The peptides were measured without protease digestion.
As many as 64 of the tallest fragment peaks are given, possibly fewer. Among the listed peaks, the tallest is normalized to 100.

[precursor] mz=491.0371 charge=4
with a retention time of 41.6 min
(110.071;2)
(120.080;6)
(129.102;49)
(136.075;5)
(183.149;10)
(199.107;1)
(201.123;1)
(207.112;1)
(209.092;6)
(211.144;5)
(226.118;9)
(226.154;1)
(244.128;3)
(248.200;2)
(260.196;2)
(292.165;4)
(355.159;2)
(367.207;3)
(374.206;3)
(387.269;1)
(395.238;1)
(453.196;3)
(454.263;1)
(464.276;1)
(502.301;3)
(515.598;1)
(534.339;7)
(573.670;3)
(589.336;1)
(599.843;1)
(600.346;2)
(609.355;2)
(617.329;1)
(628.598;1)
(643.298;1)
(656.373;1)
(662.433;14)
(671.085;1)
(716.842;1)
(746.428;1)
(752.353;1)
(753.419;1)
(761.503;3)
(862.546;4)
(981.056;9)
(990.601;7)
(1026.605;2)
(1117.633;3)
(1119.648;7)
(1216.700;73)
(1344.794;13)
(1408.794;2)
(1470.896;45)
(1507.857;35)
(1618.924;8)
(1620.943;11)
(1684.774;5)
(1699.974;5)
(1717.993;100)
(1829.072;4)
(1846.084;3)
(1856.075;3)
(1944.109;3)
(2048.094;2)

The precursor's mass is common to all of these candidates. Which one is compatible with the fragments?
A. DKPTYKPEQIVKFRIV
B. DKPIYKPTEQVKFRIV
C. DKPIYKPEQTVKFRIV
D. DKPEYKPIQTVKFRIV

Option C.

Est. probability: 99%
What each peak is: 387.269 y3; 534.339 y4; 662.433 y5; 761.503 y6; 862.546 y7; 990.601 y8; 1119.648 y9; 1216.700 y10; 1344.794 y11; 1507.857 y12; 1620.943 y13; 1717.993 y14; 1846.084 y15; 244.128 b2; 454.263 b4; 617.329 b5; 599.843 y10-H2O++; 600.346 y10-NH3++; 1699.974 y14-H2O; 1829.072 y15-NH3; 226.118 b2-H2O; 589.336 a5; 981.056 precursor++; 183.149 internal PI-CO; 201.123 internal TV; 211.144 internal PI; 226.154 internal KP; 292.165 internal YK; 355.159 internal PEQ; 374.206 internal PIY; 502.301 internal KPIY; 120.080 immonium F; 136.075 immonium Y